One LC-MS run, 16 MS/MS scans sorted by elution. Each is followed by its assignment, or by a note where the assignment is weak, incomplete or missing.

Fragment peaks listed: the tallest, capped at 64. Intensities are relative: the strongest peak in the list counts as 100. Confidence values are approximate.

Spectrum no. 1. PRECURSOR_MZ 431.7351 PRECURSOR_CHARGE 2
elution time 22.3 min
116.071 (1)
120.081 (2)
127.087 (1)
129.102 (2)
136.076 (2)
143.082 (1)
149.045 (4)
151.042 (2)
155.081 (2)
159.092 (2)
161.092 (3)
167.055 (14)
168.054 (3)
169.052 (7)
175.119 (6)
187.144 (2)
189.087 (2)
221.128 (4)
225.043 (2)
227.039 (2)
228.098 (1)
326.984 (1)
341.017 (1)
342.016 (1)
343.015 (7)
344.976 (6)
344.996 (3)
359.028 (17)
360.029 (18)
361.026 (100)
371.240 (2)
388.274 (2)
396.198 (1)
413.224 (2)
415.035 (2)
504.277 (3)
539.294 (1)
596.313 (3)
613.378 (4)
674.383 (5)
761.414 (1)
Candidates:
- TSGLTVER | fairly high
Explained intensity: 9%
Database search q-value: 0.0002
Peak identities: 161.092 a(2); 175.119 y(1); 189.087 b(2); 228.098 b(3)-H2O; 504.277 y(4); 674.383 y(6); 761.414 y(7)

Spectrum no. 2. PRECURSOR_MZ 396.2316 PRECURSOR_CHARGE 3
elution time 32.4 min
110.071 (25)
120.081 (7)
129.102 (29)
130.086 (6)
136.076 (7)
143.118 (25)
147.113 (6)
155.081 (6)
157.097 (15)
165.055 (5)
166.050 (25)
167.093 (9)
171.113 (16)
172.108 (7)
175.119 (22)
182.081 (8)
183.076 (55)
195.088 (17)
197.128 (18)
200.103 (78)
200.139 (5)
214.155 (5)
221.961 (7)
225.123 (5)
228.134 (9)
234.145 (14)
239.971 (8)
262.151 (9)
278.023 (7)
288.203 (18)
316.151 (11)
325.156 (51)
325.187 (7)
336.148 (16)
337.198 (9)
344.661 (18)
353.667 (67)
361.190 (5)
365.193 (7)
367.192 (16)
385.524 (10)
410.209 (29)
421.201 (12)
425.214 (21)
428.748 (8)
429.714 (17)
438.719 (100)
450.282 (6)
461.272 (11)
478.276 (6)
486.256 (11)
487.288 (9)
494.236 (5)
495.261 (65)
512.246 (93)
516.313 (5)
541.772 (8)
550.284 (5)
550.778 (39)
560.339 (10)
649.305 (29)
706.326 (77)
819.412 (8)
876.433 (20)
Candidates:
- VGVEK(+114.04)VNLSK | fairly high
Explained intensity: 7%
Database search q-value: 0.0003
Peak identities: 129.102 a(2); 130.086 y(1)-NH3; 147.113 y(1); 157.097 b(2); 234.145 y(2); 461.272 y(4); 560.339 y(5)

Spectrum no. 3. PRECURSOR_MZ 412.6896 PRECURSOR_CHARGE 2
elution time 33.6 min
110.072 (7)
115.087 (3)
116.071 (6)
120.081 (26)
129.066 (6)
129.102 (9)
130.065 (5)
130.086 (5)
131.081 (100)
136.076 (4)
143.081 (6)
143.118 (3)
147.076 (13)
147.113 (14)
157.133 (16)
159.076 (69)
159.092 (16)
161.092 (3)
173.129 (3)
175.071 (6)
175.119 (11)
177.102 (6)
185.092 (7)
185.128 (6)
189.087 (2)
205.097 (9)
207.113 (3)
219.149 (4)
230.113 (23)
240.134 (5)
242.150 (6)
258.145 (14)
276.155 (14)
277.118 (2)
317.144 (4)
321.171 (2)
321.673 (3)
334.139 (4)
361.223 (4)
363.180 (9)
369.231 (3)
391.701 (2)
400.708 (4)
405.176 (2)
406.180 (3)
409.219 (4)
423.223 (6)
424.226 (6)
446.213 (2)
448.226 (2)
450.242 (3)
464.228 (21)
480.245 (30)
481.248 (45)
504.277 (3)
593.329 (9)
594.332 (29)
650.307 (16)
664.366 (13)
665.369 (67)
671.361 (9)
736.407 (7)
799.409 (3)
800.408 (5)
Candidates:
- SSWTGMR | fairly high
Explained intensity: 13%
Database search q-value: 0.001
Peak identities: 147.076 a(2); 159.092 immonium W; 175.071 b(2); 175.119 y(1); 317.144 y(5)-NH3^2+; 363.180 y(3); 446.213 y(4)-H2O; 464.228 y(4); 650.307 y(5)

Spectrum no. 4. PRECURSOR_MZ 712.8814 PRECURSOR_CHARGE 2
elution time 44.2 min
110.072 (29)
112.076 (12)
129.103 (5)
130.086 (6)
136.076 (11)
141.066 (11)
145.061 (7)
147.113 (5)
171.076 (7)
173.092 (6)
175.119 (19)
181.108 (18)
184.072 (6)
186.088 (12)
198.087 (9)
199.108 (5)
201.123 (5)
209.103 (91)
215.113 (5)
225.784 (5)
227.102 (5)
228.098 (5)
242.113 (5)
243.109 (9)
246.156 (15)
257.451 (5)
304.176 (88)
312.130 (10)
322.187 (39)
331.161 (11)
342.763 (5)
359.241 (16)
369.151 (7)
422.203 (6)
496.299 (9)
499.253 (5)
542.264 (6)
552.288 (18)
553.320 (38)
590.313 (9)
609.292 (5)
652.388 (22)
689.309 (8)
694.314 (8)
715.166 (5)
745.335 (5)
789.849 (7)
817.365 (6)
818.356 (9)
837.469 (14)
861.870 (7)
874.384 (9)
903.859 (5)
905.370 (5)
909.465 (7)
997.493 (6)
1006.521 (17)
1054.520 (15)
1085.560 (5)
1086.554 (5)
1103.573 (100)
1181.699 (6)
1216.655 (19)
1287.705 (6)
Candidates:
- HALPPGYVLNSEK | high
Explained intensity: 53%
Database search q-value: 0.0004
Peak identities: 110.072 immonium H; 129.103 y(1)-H2O; 130.086 y(1)-NH3; 136.076 immonium Y; 147.113 y(1); 181.108 a(2); 209.103 b(2); 304.176 b(3)-H2O; 322.187 b(3); 552.288 y(10)^2+; 590.313 y(5); 909.465 y(8); 1006.521 y(9); 1085.560 y(10)-H2O; 1086.554 y(10)-NH3; 1103.573 y(10); 1216.655 y(11)

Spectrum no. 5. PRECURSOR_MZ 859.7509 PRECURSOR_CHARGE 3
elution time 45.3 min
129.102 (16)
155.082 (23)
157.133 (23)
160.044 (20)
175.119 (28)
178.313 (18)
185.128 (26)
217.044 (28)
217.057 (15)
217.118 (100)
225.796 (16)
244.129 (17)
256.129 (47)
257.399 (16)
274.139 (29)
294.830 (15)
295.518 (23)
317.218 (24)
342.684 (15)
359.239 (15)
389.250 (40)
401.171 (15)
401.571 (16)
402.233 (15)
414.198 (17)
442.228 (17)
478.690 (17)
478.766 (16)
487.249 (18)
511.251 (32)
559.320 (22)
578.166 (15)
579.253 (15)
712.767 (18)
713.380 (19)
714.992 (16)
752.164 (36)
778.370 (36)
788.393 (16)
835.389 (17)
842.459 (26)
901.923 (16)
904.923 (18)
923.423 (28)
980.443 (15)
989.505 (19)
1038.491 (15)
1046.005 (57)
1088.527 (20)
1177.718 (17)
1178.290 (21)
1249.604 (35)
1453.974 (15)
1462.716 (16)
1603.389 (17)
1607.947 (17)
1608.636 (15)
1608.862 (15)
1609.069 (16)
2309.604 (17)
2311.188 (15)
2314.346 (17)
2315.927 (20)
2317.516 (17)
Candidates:
- LASTNPSTTNQSSSLDDGK(+114.04)AEAIR | fairly high
Explained intensity: 16%
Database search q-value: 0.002
Peak identities: 157.133 a(2); 175.119 y(1); 185.128 b(2); 359.239 y(3); 487.249 b(5); 559.320 y(5); 1046.005 y(19)^2+; 1088.527 y(9); 1462.716 y(13)

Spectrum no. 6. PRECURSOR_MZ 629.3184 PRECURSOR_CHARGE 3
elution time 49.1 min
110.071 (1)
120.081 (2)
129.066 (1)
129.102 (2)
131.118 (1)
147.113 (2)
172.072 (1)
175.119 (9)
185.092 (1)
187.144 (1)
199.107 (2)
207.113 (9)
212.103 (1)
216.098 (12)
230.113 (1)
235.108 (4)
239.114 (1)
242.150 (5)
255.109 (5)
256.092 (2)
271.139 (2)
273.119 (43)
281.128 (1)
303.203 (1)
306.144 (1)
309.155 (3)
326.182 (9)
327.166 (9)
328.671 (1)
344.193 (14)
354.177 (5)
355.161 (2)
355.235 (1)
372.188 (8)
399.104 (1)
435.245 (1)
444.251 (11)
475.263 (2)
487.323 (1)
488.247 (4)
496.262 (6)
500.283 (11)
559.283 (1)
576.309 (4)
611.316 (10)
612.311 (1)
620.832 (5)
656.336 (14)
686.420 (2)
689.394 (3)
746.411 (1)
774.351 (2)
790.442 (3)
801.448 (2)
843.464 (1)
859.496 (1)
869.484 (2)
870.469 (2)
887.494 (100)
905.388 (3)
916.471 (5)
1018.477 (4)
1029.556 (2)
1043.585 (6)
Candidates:
- SFASK(+114.04)AEGPLQPAPTDR | fairly high
Explained intensity: 25%
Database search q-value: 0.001
Peak identities: 120.081 immonium F; 175.119 y(1); 207.113 a(2); 235.108 b(2); 271.139 y(5)-H2O^2+; 273.119 y(2)-NH3; 306.144 b(3); 309.155 b(5)-H2O^2+; 328.671 y(6)^2+; 355.161 int AEGP; 488.247 y(4); 559.283 y(5); 656.336 y(6)
Another precursor seems to contribute: TNGVPTLTSVNR/2 at m/z 629.84, with 216.098 b(2); 372.188 b(4); 475.263 y(4); 576.309 y(5); 689.394 y(6); 790.442 y(7); 887.494 y(8); 1043.585 y(10)

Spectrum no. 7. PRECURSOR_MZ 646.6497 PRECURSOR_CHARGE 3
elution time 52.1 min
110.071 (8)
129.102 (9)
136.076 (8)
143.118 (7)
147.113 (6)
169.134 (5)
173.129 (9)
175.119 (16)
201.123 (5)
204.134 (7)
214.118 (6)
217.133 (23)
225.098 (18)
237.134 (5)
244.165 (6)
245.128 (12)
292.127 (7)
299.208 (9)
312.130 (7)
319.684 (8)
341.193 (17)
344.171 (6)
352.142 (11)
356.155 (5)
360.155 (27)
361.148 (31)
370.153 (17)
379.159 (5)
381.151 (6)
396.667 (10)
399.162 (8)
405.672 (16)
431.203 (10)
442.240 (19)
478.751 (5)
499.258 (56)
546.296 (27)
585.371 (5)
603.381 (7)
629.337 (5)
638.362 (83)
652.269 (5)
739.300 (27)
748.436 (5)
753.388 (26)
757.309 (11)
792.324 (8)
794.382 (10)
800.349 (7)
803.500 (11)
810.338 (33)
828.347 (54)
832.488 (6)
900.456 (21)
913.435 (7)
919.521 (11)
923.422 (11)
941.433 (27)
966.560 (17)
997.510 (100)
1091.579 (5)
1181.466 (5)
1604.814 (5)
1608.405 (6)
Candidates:
- SHSSPSSSALPFDPVTHGK | high
Explained intensity: 72%
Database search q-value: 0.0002
Peak identities: 110.071 immonium H; 129.102 y(1)-H2O; 147.113 y(1); 173.129 int VT-CO; 201.123 int VT; 204.134 y(2); 217.133 int PF-CO; 225.098 b(2); 245.128 int PF; 292.127 b(6)^2+; 312.130 b(3); 319.684 y(6)^2+; 341.193 y(3); 360.155 int PFD; 370.153 b(8)-H2O^2+; 379.159 b(8)^2+; 381.151 b(4)-H2O; 399.162 b(4); 405.672 b(9)-H2O^2+; 442.240 y(4); 499.258 y(9)^2+; 638.362 y(6); 652.269 b(7)-H2O; 739.300 b(8)-H2O; 753.388 y(7); 757.309 b(8); 800.349 a(9); 810.338 b(9)-H2O; 828.347 b(9); 900.456 y(8); 913.435 a(10); 923.422 b(10)-H2O; 941.433 b(10); 997.510 y(9)

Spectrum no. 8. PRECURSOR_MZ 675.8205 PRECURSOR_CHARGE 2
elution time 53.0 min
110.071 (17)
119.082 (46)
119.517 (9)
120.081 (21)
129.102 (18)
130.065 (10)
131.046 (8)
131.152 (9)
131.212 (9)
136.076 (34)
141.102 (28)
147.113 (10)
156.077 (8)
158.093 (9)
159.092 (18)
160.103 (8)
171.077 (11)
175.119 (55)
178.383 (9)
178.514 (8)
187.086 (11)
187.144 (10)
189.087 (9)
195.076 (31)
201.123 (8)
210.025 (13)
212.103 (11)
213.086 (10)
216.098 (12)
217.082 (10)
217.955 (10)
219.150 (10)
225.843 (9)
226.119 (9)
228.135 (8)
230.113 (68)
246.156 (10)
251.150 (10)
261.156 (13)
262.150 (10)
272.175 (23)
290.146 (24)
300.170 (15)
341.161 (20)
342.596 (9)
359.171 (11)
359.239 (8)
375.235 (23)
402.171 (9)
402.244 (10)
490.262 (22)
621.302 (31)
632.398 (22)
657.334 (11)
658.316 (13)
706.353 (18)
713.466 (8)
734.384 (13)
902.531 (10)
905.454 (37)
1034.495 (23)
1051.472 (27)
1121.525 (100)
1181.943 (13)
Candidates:
- TQSEGNLMDISR | high
Explained intensity: 37%
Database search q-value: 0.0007
Peak identities: 158.093 y(1)-NH3; 175.119 y(1); 212.103 b(2)-H2O; 213.086 b(2)-NH3; 230.113 b(2); 262.150 y(2); 375.235 y(3); 490.262 y(4); 621.302 y(5); 734.384 y(6); 905.454 y(8); 1034.495 y(9); 1121.525 y(10)

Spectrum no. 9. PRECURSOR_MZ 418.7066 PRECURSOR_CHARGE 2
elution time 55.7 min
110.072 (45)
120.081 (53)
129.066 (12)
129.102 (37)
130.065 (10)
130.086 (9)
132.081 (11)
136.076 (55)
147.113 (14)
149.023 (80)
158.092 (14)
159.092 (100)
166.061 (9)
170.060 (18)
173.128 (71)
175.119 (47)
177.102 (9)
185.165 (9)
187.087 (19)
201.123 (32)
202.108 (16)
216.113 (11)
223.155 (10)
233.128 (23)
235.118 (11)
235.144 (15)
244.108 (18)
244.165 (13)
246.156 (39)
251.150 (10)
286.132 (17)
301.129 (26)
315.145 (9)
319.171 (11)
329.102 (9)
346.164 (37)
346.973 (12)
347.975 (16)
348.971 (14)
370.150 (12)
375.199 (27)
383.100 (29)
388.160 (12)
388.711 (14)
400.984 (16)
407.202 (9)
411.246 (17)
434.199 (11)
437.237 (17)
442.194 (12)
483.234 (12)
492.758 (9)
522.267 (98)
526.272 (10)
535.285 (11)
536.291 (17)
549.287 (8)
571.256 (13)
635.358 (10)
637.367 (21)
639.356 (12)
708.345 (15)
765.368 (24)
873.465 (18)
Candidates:
- AGWFEAR | high
Explained intensity: 33%
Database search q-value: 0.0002
Peak identities: 120.081 immonium F; 129.066 b(2); 158.092 y(1)-NH3; 159.092 immonium W; 175.119 y(1); 246.156 y(2); 315.145 b(3); 346.164 y(5)-NH3^2+; 375.199 y(3); 522.267 y(4); 708.345 y(5); 765.368 y(6)

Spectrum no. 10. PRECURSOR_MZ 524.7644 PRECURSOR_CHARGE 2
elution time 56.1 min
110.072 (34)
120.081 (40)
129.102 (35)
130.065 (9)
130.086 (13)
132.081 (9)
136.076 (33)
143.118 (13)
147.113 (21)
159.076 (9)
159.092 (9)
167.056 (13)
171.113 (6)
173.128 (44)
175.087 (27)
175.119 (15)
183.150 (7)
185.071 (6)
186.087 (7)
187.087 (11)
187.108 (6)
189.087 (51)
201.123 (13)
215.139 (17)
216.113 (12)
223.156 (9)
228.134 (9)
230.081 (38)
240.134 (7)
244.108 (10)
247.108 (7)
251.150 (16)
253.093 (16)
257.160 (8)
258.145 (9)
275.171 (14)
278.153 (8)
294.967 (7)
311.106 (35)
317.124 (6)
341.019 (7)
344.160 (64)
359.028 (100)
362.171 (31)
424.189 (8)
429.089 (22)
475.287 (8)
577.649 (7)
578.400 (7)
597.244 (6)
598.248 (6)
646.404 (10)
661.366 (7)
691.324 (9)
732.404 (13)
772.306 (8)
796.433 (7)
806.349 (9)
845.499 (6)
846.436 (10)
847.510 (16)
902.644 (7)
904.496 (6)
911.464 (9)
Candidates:
- HDVVFFER | fairly high
Explained intensity: 12%
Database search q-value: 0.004
Peak identities: 110.072 immonium H; 120.081 immonium F; 175.119 y(1); 253.093 b(2); 796.433 y(6); 911.464 y(7)

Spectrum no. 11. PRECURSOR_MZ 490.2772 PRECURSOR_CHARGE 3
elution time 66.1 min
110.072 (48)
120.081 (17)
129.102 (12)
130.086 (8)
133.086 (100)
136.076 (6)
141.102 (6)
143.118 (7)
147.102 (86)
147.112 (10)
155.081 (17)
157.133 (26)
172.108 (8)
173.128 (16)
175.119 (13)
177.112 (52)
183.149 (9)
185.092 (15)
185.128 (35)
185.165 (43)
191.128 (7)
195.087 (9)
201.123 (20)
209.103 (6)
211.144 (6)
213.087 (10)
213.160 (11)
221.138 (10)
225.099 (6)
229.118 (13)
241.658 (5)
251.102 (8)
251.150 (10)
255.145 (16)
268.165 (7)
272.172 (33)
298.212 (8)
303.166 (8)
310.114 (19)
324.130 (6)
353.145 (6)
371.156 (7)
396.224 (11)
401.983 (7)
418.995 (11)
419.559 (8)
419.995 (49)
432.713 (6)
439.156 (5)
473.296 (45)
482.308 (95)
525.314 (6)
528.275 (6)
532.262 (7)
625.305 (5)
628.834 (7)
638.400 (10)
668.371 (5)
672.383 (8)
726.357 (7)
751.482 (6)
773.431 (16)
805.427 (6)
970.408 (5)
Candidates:
- VIPDGTITAAHFVK | fairly high
Explained intensity: 17%
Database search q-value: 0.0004
Peak identities: 110.072 immonium H; 120.081 immonium F; 129.102 y(1)-H2O; 130.086 y(1)-NH3; 147.112 y(1); 185.165 a(2); 213.160 b(2); 419.559 y(12)^3+; 628.834 y(12)^2+; 672.383 y(6); 773.431 y(7)

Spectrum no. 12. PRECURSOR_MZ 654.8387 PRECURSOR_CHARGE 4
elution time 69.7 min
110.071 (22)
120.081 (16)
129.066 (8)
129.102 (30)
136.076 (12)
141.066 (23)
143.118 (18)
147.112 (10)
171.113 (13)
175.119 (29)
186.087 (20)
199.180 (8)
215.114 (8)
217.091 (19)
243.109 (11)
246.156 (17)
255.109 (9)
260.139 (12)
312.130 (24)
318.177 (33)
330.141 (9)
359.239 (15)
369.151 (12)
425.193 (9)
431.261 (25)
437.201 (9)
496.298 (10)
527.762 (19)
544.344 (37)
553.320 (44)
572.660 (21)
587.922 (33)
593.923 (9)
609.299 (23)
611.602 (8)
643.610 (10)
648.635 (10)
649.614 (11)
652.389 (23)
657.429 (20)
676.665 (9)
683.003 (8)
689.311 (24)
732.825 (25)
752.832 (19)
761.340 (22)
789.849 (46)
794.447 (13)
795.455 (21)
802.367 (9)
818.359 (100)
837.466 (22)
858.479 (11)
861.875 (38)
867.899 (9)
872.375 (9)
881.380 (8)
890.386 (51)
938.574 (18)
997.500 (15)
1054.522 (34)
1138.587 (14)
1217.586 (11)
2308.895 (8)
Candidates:
- TWHNNIEQHASEGVNK(+114.04)ILIGNK | fairly high
Explained intensity: 18%
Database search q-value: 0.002
Peak identities: 110.071 immonium H; 129.102 y(1)-H2O; 147.112 y(1); 260.139 a(2); 318.177 y(3); 425.193 b(3); 431.261 y(4); 544.344 y(5); 657.429 y(6); 752.832 b(13)^2+; 802.367 b(14)^2+
Another precursor seems to contribute: GGAGSGGGSC(+57.02)YGC(+57.02)GQVGHLAR/3 at m/z 655.62, with 175.119 y(1); 186.087 b(3); 243.109 b(4); 246.156 y(2); 330.141 b(5); 359.239 y(3); 496.298 y(4); 553.320 y(5); 652.389 y(6); 837.466 y(8); 997.500 y(9); 1054.522 y(10); 1217.586 y(11)

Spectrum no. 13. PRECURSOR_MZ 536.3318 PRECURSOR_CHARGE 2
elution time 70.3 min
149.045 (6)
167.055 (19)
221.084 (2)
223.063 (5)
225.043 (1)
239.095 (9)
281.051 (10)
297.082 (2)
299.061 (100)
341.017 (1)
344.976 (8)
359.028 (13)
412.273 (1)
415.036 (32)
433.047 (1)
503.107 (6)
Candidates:
- FTHLLLLSK | low
Peak identities: 412.273 y(7)^2+

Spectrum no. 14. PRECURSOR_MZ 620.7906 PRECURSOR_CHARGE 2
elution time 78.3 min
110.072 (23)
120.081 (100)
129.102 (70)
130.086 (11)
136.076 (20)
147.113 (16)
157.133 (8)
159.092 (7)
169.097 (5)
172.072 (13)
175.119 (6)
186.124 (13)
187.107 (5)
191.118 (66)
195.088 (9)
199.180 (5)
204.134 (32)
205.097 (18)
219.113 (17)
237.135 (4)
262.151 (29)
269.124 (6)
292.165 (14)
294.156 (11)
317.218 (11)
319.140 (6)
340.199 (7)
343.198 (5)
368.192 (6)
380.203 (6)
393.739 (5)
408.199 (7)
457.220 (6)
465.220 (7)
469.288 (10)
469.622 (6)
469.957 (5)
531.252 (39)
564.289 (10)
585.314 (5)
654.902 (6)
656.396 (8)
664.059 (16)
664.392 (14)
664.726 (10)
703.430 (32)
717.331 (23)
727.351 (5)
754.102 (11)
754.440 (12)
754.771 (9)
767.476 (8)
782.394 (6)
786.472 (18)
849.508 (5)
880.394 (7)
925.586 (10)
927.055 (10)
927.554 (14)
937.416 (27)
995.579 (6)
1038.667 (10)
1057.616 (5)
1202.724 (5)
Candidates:
- FGVGYWPGDSR | high
Explained intensity: 30%
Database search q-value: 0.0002
Peak identities: 120.081 immonium F; 136.076 immonium Y; 159.092 immonium W; 175.119 y(1); 205.097 b(2); 262.151 y(2); 531.252 y(5); 717.331 y(6); 880.394 y(7); 937.416 y(8)

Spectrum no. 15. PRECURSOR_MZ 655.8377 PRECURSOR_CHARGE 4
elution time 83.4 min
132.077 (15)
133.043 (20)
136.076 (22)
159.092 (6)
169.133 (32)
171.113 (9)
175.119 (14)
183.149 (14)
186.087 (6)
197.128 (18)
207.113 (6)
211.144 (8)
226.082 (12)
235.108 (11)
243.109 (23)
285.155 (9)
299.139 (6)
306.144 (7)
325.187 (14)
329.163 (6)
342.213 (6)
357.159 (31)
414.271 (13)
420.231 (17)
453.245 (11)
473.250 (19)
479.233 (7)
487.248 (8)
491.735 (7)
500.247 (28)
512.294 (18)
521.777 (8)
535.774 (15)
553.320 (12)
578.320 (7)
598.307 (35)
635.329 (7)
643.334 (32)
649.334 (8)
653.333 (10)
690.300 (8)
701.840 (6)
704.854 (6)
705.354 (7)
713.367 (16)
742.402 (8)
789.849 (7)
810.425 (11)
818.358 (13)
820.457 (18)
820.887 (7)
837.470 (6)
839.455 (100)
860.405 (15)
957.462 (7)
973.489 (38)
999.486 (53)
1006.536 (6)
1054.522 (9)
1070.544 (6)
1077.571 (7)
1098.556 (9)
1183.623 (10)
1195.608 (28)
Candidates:
- LGINFHQYPINQPVC(+57.02)PVMSHIR | high
Explained intensity: 70%
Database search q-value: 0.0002
Peak identities: 133.043 immonium C(cam); 136.076 immonium Y; 169.133 int PV-CO; 171.113 b(2); 175.119 y(1); 183.149 int PI-CO; 197.128 int PV; 211.144 int PI; 285.155 int GIN; 325.187 int PIN; 357.159 int PVC(+57.02); 420.231 y(7)^2+; 453.245 int PINQ; 487.248 b(8)^2+; 491.735 y(8)-NH3^2+; 500.247 y(8)^2+; 512.294 y(4); 535.774 b(9)^2+; 598.307 y(10)^2+; 643.334 y(5); 649.334 b(11)^2+; 653.333 y(11)-H2O^2+; 704.854 b(12)-NH3^2+; 705.354 b(12)-NH3^2+ isotope; 713.367 b(12)^2+; 742.402 y(6); 810.425 b(7); 839.455 y(7); 973.489 b(8); 999.486 y(8); 1070.544 b(9); 1098.556 y(9); 1183.623 b(10); 1195.608 y(10)
Another precursor seems to contribute: GGAGSGGGSC(+57.02)YGC(+57.02)GQVGHLAR/3 at m/z 655.62, with 186.087 b(3); 243.109 b(4); 553.320 y(5); 837.470 y(8); 1054.522 y(10)

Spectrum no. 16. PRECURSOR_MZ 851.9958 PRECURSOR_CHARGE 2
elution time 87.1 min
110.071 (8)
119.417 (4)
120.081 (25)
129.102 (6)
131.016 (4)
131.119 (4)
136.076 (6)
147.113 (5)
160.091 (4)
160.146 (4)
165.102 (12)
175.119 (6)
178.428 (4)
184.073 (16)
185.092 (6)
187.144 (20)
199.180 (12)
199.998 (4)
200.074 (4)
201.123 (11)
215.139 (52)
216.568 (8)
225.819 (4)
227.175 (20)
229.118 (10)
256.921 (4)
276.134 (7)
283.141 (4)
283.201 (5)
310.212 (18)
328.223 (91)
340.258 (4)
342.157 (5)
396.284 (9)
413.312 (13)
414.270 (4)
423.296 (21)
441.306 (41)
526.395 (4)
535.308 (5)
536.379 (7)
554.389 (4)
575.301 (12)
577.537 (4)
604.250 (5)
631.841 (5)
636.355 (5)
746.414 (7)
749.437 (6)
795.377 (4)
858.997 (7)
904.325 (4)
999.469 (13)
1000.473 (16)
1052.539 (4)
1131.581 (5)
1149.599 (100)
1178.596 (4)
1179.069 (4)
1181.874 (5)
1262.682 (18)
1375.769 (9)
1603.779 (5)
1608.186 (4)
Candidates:
- TLLLLPTSDLTTSSIK | high
Explained intensity: 68%
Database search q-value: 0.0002
Peak identities: 129.102 y(1)-H2O; 147.113 y(1); 187.144 a(2); 199.180 int LL-CO; 201.123 int SI; 215.139 b(2); 227.175 int LL; 229.118 int DL; 310.212 b(3)-H2O; 328.223 b(3); 340.258 int LLL; 413.312 a(4); 423.296 b(4)-H2O; 441.306 b(4); 526.395 a(5); 535.308 y(5); 536.379 b(5)-H2O; 554.389 b(5); 575.301 y(11)^2+; 631.841 y(12)^2+; 636.355 y(6); 749.437 y(7); 1052.539 y(10); 1131.581 y(11)-H2O; 1149.599 y(11); 1262.682 y(12); 1375.769 y(13)

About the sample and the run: The origin of the sample is Phaffia rhodozyma. Conditions of this sample: strain: CBS 6938; genotype: wild type; material: cells; time: 12 h culture; extract: K-ε-GG ubiquitin remnant peptide enrichment. Digestion enzyme: trypsin. These are HCD spectra acquired on Q Exactive HF-X.